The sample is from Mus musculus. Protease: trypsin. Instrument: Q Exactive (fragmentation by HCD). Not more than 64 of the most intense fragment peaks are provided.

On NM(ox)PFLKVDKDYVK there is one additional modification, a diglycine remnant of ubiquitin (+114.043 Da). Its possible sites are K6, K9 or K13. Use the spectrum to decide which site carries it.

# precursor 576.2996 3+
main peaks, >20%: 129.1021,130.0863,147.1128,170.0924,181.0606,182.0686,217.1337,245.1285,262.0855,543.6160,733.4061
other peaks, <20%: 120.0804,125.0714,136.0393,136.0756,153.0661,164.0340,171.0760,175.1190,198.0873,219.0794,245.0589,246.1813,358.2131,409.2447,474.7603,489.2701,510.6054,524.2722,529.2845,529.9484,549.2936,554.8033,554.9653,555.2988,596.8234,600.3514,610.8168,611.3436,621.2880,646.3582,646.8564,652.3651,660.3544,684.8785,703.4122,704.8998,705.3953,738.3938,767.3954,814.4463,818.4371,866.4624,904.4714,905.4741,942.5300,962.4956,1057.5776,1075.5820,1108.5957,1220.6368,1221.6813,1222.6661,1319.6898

Evidence: y5 at 652.3651, y6 at 767.3954 and y7 at 866.4624. Fits K6. Does not fit K9. The site that agrees with y1 at 147.1128, y3 at 409.2447 and y7 at 866.4624 is K6 and not K13. The answer is K6, corresponding to NM(ox)PFLK(gg)VDKDYVK.

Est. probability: 0.99
Fragment matches: y1 = 147.1128, y2 = 246.1813, y3 = 409.2447, y4 = 524.2722, y5 = 652.3651, y6 = 767.3954, y7 = 866.4624, y8 = 1108.5957, y8(2+) = 554.8033, y9 = 1221.6813, y9(2+) = 611.3436, y10(2+) = 684.8785, y11(2+) = 733.4061, y11(3+) = 489.2701, b2 = 262.0855, y1-H2O = 129.1021, y1-NH3 = 130.0863, b2-CH4SO = 198.0873, b2-NH3 = 245.0589, prec-CH4SO(3+) = 554.9653, internal-PF-CO = 217.1337, internal-PF = 245.1285, internal-PFL = 358.2131, internal-PFLK(gg) = 600.3514, internal-PFLK(gg)VD = 814.4463, F immonium = 120.0804, Y immonium = 136.0756, prec-CH4SO(3+) isotope = 555.2988